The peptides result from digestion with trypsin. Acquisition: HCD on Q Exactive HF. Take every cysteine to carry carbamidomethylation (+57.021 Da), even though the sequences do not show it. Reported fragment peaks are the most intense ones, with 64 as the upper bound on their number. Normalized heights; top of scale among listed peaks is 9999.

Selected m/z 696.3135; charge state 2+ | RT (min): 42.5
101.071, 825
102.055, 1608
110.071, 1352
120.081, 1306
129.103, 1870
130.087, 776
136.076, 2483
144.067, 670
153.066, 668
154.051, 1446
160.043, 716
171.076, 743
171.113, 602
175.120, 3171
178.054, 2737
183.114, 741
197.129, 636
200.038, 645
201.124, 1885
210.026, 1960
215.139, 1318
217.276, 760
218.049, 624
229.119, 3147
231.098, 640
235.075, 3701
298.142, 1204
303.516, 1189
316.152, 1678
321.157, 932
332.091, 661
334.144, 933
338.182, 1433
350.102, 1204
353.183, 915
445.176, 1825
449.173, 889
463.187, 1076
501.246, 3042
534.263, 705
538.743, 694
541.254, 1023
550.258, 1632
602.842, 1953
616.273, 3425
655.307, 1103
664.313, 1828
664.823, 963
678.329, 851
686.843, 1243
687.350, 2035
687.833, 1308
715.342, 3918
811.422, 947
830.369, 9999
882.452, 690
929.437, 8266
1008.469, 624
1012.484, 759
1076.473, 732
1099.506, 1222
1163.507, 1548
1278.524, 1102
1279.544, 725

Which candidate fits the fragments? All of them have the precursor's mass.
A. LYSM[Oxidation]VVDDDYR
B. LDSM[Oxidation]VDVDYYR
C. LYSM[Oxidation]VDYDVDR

Candidate B. Matched b and y ions by option: 3 for A, 14 for B and 2 for C.

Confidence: very strong, 99%
Fragment assignments:
y6: 830.369
y7: 929.437
y5: 715.342
int(SM[Oxidation]): 235.075
y4: 616.273
y1: 175.120
b2: 229.119
y3: 501.246
immonium Y: 136.076
a2: 201.124
prec-CH4SO++: 664.313
b4-H2O: 445.176
b3: 316.152
y9: 1163.507
y2: 338.182
y9-CH4SO: 1099.506
b3-H2O: 298.142
int(DSM[Oxidation]): 350.102
y10: 1278.524
b4: 463.187
int(SM[Oxidation]V): 334.144
y2-NH3: 321.157
int(DSM[Oxidation]V): 449.173
y8: 1076.473
y8++: 538.743
int(DSM[Oxidation]-H2O): 332.091